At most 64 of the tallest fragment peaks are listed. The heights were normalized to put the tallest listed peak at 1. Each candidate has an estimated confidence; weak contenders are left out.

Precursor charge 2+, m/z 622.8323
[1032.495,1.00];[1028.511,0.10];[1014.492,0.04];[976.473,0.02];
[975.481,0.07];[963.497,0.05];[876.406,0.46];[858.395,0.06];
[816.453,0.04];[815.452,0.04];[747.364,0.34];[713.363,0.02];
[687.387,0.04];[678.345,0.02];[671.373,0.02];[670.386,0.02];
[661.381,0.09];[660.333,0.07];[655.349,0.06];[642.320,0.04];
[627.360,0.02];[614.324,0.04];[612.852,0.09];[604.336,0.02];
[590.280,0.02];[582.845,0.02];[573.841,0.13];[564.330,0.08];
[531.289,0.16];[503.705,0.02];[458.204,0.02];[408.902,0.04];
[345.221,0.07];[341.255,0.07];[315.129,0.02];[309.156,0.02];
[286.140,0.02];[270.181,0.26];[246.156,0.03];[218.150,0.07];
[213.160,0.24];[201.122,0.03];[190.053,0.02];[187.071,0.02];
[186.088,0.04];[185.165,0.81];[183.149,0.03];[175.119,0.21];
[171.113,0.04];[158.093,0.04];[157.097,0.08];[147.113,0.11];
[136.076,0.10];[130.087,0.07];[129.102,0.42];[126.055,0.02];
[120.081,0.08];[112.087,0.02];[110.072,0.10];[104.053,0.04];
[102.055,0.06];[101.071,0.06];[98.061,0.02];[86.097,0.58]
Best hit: VIGVESEGEVAR, probability 90%
Formula: C52H89N15O20 | Theoretical neutral mass: 1243.6408 Da | Precursor mass error: +7.4 ppm | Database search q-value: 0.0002 | Protein: Rab GDP dissociation inhibitor (DPMN_121140, A0A9D4GSZ6) | Position in protein: 266-277 | Species: Dreissena polymorpha | Neutral mass: 1243.650 Da | Residues the ladder does not order: V1-I2, G8-E9
Labelled peaks:
imm(L/I)	86.097
imm(E)	102.055
imm(R-NH3)	112.087
int. GV-CO	129.102
int. GV	157.097
y1-NH3	158.093
int. IG	171.113
y1	175.119
a2	185.165
int. EG	187.071
b2	213.160
y2	246.156
b3	270.181
int. GVE	286.140
y3	345.221
y5	531.289
y6-H2O	642.320
y6	660.333
y7	747.364
y8-H2O	858.395
y8	876.406
y9	975.481
y10-H2O	1014.492
y10	1032.495

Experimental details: Sample from Dreissena polymorpha. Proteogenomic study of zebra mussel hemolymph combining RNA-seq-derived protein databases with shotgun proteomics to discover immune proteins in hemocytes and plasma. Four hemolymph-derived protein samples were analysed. For digestion, trypsin was used. What were the spectra measured on? Q Exactive.